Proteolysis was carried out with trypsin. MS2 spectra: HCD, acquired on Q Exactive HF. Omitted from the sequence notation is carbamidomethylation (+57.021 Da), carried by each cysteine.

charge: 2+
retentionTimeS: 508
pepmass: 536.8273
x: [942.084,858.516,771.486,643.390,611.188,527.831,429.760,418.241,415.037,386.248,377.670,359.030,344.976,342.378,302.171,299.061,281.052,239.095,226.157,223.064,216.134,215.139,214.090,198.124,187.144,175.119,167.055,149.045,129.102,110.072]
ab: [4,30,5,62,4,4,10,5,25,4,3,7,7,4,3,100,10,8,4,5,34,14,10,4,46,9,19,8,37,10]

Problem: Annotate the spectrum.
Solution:
175.119	y1
187.144	a2
215.139	b2
302.171	b3
386.248	y7^2
418.241	y4
429.760	y8^2
643.390	y6
771.486	y7
858.516	y8

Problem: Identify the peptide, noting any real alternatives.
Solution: TISKPKGSVR [0.99]

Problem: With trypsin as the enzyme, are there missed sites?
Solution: n = 1; after K6.